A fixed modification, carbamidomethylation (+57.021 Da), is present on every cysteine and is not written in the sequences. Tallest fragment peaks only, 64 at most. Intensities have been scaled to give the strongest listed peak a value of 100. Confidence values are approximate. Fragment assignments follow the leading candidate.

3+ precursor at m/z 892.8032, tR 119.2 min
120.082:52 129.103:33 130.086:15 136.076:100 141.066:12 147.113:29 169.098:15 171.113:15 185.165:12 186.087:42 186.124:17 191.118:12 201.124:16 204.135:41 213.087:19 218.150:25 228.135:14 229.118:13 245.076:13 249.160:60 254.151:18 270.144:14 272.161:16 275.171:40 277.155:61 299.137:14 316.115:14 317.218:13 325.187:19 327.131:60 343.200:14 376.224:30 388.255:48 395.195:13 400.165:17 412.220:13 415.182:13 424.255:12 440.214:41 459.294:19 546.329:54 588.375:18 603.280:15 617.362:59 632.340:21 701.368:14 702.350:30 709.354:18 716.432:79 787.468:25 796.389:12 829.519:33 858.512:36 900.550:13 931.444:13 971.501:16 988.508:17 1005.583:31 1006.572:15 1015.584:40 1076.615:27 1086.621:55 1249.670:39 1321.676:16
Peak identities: 147.113 -> y1; 204.135 -> y2; 275.171 -> y3; 388.255 -> y4; 459.294 -> y5; 546.329 -> y6; 617.362 -> y7; 716.432 -> y8; 829.519 -> y9; 900.550 -> y10; 1015.584 -> y11; 1086.621 -> y12; 1249.670 -> y13; 277.155 -> b2; 376.224 -> b3; 632.340 -> b6; 988.508 -> b10; 129.103 -> y1-H2O; 130.086 -> y1-NH3; 186.124 -> y2-H2O; 701.368 -> b7-H2O; 702.350 -> b7-NH3; 249.160 -> a2; 169.098 -> int PA; 171.113 -> int VA; 186.087 -> int AN; 213.087 -> int PD; 228.135 -> int NL; 254.151 -> int SAL-H2O; 270.144 -> int PAT; 272.161 -> int SAL; 327.131 -> int PDN; 343.200 -> int ASAL; 440.214 -> int PDNL; 603.280 -> int PDNLY; 136.076 -> immonium Y
Top hit: LYVANASPATPDNLYADALVASALAGK
Chance of being right: 0.99
Alternative assignments: none found
Modified residues: none; Elemental formula: C120H190N30O39; Mass error: +2.7 ppm; Matched intensity: 71%; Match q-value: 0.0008; Order taken from the database: L1-Y2, A4-A6, S7-T10, P11-L14

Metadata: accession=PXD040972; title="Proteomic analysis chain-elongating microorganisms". Sample conditions: organism: Clostridium kluyveri-dominated enrichment culture; material: cell pellet; medium: mineral medium. Proteolytic enzyme: trypsin. Acquisition: HCD on Q Exactive.